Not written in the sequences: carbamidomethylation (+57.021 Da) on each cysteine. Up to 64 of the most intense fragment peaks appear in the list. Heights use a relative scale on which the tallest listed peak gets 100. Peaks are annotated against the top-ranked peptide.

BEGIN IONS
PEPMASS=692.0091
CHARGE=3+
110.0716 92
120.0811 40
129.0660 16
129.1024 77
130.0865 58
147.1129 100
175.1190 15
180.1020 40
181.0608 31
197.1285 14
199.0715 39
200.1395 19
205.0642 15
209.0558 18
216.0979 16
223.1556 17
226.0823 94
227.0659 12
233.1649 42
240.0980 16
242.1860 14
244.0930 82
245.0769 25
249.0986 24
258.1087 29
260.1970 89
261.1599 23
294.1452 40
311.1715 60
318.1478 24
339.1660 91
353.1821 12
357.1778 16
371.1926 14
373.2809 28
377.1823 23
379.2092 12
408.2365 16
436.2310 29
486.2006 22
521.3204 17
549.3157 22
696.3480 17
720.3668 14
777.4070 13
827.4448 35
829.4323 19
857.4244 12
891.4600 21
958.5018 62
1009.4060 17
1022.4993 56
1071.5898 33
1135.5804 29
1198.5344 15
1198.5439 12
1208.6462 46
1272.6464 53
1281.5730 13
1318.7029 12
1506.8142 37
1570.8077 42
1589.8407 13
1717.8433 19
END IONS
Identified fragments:
147.1129  y1 +K
260.1970  y2 +L
373.2809  y3 +I
891.4600  y7
1022.4993  y8 +M
1135.5804  y9 +I
1272.6464  y10 +H
1570.8077  y13 +GLQ
1717.8433  y14 +M(ox)
244.0930  b2 +EN
357.1778  b3 +L
129.1024  y1-H2O
130.0865  y1-NH3
242.1860  y2-H2O
958.5018  y8-CH4SO
1071.5898  y9-CH4SO
1208.6462  y10-CH4SO
1506.8142  y13-CH4SO
226.0823  b2-H2O
227.0659  b2-NH3
339.1660  b3-H2O
486.2006  b4-H2O
216.0979  a2
205.0642  int M(ox)G
240.0980  int QE-H2O
258.1087  int QE
318.1478  int LM(ox)G
353.1821  int QEI-H2O
371.1926  int QEI
379.2092  int LQH
436.2310  int GLQH
110.0716  H immonium
Possible sequences:
1. ENLM(ox)GLQHIMNM(ox)QEILK - 0.99
Modified residues: oxidation on M4 and oxidation on M12; Precursor mass error: -0.1 ppm; Share of listed intensity explained: 65%; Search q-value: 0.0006; Observed mass: 2073.005 Da; Order not shown by the fragments: E1-N2, G5-Q7, N11-E14

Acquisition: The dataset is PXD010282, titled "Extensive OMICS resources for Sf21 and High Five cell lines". Organisms in this study: Spodoptera frugiperda and Trichoplusia ni. Sample details: strain: Sf21; material: cells; extract: tryptic peptides, high pH reversed-phase prefractionated; method: MaxQuant Andromeda peak list, HCD FTMS. Protease: trypsin. These are deconvoluted peaks, so an ion of higher charge, the precursor included, can appear at its 1+ m/z.